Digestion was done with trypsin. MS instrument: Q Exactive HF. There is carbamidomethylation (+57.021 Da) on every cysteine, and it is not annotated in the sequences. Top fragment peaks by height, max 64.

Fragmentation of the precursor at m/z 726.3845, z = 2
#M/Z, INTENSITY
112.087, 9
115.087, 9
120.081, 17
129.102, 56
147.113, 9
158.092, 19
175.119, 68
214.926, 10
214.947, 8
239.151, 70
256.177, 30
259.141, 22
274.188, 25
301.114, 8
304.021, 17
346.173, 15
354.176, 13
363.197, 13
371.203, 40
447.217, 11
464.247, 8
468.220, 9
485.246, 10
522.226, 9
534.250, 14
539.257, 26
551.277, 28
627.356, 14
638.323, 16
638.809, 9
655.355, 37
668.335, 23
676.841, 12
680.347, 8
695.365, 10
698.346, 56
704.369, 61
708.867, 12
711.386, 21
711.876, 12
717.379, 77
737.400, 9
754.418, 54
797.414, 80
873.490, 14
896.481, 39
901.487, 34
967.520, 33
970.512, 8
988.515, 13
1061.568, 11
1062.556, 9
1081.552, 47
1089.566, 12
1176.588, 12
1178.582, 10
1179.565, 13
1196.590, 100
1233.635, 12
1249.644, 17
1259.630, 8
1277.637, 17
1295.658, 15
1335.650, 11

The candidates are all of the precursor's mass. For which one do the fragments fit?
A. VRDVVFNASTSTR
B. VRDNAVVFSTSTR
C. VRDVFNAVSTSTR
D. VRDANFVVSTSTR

Best fit: B
Matches (b and y ions) = 14 for A, 21 for B, 14 for C and 15 for D.

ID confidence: 0.99
Fragment annotation:
| m/z | ion |
|---|---|
| 175.119 | y1 |
| 363.197 | y3 |
| 464.247 | y4 |
| 551.277 | y5 |
| 698.346 | y6 |
| 797.414 | y7 |
| 896.481 | y8 |
| 967.520 | y9 |
| 1081.552 | y10 |
| 1196.590 | y11 |
| 676.841 | y12 2+ |
| 256.177 | b2 |
| 371.203 | b3 |
| 485.246 | b4 |
| 655.355 | b6 |
| 754.418 | b7 |
| 901.487 | b8 |
| 988.515 | b9 |
| 1089.566 | b10 |
| 1176.588 | b11 |
| 1277.637 | b12 |
| 158.092 | y1-NH3 |
| 259.141 | y2-NH3 |
| 346.173 | y3-NH3 |
| 447.217 | y4-NH3 |
| 534.250 | y5-NH3 |
| 1178.582 | y11-H2O |
| 1179.565 | y11-NH3 |
| 1335.650 | y12-NH3 |
| 668.335 | y12-NH3 2+ |
| 239.151 | b2-NH3 |
| 354.176 | b3-NH3 |
| 468.220 | b4-NH3 |
| 539.257 | b5-NH3 |
| 638.323 | b6-NH3 |
| 737.400 | b7-NH3 |
| 970.512 | b9-H2O |
| 1259.630 | b12-H2O |
| 627.356 | a6 |
| 873.490 | a8 |
| 1061.568 | a10 |
| 1249.644 | a12 |
| 717.379 | p-H2O 2+ |
| 301.114 | DNA internal |
| 112.087 | R-NH3 immonium |
| 120.081 | F immonium |